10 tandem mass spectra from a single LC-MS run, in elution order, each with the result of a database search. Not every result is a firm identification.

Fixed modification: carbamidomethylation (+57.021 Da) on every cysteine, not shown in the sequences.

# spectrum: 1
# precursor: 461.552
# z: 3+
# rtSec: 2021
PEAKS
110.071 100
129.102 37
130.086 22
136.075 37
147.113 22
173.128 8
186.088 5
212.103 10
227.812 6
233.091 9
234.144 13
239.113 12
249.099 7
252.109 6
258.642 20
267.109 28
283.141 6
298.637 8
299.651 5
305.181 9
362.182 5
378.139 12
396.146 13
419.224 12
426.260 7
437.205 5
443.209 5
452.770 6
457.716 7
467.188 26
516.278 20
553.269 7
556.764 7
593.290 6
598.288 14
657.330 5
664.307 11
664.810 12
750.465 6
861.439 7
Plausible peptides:
- YNHEQIHNAEK | good, 90%
Fragment matches: 110.071 -> immonium H; 129.102 -> y1-H2O; 136.075 -> immonium Y; 130.086 -> y1-NH3; 147.113 -> y1; 598.288 -> y5; 553.269 -> y9²⁺; 299.651 -> y5²⁺
Another precursor seems to contribute: HEEAPGHRPTTNPNASK, 4+, precursor 461.48. Ions: 234.144 -> y2; 267.109 -> b2; 305.181 -> y3; 419.224 -> y4; 467.188 -> b4; 516.278 -> y5

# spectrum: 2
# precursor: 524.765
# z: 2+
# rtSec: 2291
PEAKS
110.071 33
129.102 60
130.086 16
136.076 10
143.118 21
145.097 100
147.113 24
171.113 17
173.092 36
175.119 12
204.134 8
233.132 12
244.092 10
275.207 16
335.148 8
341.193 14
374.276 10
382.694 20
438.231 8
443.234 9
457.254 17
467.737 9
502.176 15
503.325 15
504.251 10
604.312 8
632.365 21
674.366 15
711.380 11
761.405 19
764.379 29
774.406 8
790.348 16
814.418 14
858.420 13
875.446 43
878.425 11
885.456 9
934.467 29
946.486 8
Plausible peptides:
- VAGM(+15.99)AVYHGK | firm, 99%
Fragment matches: 129.102 -> y1-H2O; 110.071 -> immonium H; 147.113 -> y1; 143.118 -> a2; 171.113 -> b2; 130.086 -> y1-NH3; 674.366 -> y6; 341.193 -> y3; 814.418 -> y8-CH4SO; 878.425 -> y8; 136.076 -> immonium Y; 504.251 -> y4; 885.456 -> y9-CH4SO; 204.134 -> y2

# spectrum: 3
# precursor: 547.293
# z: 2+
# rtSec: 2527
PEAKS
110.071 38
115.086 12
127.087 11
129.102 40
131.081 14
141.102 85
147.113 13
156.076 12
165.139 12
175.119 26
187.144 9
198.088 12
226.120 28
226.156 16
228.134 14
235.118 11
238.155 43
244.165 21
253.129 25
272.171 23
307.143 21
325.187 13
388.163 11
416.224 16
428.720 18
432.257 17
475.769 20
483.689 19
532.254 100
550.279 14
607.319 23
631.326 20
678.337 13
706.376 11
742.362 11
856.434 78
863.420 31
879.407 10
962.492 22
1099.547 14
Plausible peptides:
- KPRIYECK | good, 90%
Fragment matches: 129.102 -> y1-H2O; 307.143 -> y2; 226.156 -> b2; 147.113 -> y1

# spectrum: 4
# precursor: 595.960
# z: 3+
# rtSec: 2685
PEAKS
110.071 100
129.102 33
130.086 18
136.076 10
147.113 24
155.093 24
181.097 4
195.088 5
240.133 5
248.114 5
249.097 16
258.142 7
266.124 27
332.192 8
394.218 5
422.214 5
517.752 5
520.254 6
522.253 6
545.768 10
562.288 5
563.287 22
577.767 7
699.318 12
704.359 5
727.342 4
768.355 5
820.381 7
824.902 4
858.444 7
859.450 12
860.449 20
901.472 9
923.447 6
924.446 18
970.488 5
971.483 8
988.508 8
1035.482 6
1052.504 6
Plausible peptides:
- HGDKLTEEERSDLEK | good, 90%
Fragment matches: 110.071 -> immonium H; 129.102 -> y1-H2O; 147.113 -> y1; 130.086 -> y1-NH3; 699.318 -> b12²⁺; 258.142 -> y2-H2O; 820.381 -> b14²⁺; 195.088 -> b2; 824.902 -> y14²⁺

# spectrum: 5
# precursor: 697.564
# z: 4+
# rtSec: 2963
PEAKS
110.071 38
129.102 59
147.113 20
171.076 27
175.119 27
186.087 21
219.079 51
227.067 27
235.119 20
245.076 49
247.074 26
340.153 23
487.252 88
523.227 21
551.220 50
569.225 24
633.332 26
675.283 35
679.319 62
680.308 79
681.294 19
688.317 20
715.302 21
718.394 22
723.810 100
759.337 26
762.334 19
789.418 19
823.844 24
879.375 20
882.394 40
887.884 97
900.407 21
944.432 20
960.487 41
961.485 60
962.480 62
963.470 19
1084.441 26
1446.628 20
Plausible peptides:
- EDLEGKNNLGAEAPHQNGECHPNEK | good, 90%
Fragment matches: 723.810 -> y12²⁺; 887.884 -> y16²⁺; 487.252 -> y4; 129.102 -> y1-H2O; 245.076 -> b2; 882.394 -> b8-H2O; 110.071 -> immonium H; 675.283 -> y11²⁺; 227.067 -> b2-H2O; 759.337 -> y13²⁺; 1084.441 -> y9; 823.844 -> y14²⁺; 340.153 -> b3-H2O; 715.302 -> y12-NH3²⁺; 900.407 -> b8; 235.119 -> int. PH; 1446.628 -> y12; 944.432 -> y17²⁺; 879.375 -> y16-NH3²⁺; 147.113 -> y1

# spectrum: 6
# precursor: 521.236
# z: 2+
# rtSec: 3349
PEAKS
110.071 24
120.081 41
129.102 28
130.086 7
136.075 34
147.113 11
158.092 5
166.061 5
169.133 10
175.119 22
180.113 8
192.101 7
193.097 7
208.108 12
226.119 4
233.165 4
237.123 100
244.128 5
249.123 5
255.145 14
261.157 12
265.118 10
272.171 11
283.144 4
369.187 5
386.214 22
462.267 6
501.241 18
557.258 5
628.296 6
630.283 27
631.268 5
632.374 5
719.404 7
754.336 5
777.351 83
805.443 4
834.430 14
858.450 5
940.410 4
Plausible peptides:
- TYFEDNPR | firm, 99%
Fragment matches: 237.123 -> a2; 777.351 -> y6; 120.081 -> immonium F; 136.075 -> immonium Y; 630.283 -> y5; 386.214 -> y3; 175.119 -> y1; 501.241 -> y4; 255.145 -> y2-NH3; 272.171 -> y2; 265.118 -> b2; 369.187 -> y3-NH3; 158.092 -> y1-NH3; 940.410 -> y7

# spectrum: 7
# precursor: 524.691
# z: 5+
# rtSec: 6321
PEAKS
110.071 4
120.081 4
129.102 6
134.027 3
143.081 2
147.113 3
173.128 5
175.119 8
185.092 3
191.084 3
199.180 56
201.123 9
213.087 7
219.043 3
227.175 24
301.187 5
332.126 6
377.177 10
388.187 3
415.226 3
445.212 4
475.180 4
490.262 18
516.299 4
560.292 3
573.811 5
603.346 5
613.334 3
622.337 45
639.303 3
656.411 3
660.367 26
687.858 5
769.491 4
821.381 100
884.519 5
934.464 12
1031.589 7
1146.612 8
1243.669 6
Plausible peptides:
- VEGIVHPTTAEIDLKEEIGKALEK | tentative, 60%
Fragment matches: 201.123 -> a2; 129.102 -> y1-H2O; 110.071 -> immonium H; 147.113 -> y1
Another precursor seems to contribute: ISMPDFDLNLKGPK, 3+, precursor 525.61. Ions: 301.187 -> y3; 656.411 -> y6; 769.491 -> y7; 884.519 -> y8; 1031.589 -> y9; 1146.612 -> y10; 1243.669 -> y11

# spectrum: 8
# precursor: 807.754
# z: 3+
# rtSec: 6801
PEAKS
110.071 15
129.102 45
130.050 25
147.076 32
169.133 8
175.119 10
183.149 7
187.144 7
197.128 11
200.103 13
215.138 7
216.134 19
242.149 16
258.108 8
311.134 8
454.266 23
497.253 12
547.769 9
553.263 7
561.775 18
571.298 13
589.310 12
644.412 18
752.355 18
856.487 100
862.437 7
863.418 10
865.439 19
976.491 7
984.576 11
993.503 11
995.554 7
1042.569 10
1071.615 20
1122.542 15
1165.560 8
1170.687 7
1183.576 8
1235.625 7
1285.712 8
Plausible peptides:
- NPLFDHSTLSAPVPGPHSLPPLQ | tentative, 60%
Fragment matches: 147.076 -> y1; 130.050 -> y1-NH3; 454.266 -> y4; 242.149 -> y2-H2O; 110.071 -> immonium H; 589.310 -> int. PGPHSL; 1042.569 -> y10; 547.769 -> b10-H2O²⁺; 1165.560 -> b11-H2O; 1183.576 -> b11
Another precursor seems to contribute: KLHDEEIQELQAQIQEQHVQIDVDVSKPDLTAALR, 5+, precursor 808.22. Ions: 175.119 -> y1; 644.412 -> y6; 752.355 -> b6; 856.487 -> y8; 865.439 -> b7; 993.503 -> b8; 1071.615 -> y10; 1122.542 -> b9; 1170.687 -> y11; 1235.625 -> b10; 1285.712 -> y12

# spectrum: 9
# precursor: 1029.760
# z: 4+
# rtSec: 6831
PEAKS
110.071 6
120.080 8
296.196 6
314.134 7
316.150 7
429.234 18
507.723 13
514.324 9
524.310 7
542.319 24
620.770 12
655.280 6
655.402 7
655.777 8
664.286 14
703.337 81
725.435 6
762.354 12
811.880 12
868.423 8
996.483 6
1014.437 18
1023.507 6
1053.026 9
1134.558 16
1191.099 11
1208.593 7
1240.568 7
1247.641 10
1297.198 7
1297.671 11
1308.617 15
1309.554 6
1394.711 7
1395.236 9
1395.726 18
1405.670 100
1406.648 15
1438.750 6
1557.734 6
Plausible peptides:
- GDHRYPSSNPESPVVILYSEIGHEEFSNIHHQLISK | good, 90%
Fragment matches: 1014.437 -> b9; 1395.726 -> y24²⁺ iso1; 1134.558 -> y19²⁺; 664.286 -> b12²⁺; 507.723 -> b9²⁺; 762.354 -> b14²⁺; 811.880 -> b15²⁺; 620.770 -> b11²⁺; 1191.099 -> y20²⁺; 1247.641 -> y21²⁺; 1053.026 -> y18²⁺; 1395.236 -> y24²⁺; 120.080 -> immonium F; 655.777 -> b12-NH3²⁺; 868.423 -> b16²⁺; 314.134 -> int. PES; 110.071 -> immonium H; 655.280 -> b12-H2O²⁺; 725.435 -> y6; 296.196 -> int. PVV; 1438.750 -> y25²⁺; 1309.554 -> b12-H2O

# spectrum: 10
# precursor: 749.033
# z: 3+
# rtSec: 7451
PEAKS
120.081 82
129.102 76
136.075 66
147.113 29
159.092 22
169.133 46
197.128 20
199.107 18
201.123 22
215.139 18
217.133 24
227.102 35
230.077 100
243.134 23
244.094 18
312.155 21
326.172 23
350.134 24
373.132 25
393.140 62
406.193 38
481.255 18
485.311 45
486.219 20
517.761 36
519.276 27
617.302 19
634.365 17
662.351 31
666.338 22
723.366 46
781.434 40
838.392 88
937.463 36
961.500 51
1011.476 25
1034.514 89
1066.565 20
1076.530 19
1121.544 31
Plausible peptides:
- AKYDAIFDSLSPVDGFLSGDK | good, 90%
Fragment matches: 1034.514 -> y10; 838.392 -> y8; 120.081 -> immonium F; 129.102 -> y1-H2O; 136.075 -> immonium Y; 169.133 -> int. PV-CO; 723.366 -> y7; 406.193 -> y4; 517.761 -> y10²⁺; 937.463 -> y9; 662.351 -> b6; 1121.544 -> y11; 147.113 -> y1; 519.276 -> y5; 1011.476 -> b9; 350.134 -> int. YDA; 201.123 -> int. SL; 312.155 -> int. PVD; 197.128 -> int. PV

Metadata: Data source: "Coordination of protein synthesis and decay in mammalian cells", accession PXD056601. The sample under study is from Mus musculus. Digestion of the proteins employed trypsin. Recorded with HCD fragmentation (instrument: Orbitrap Exploris 480).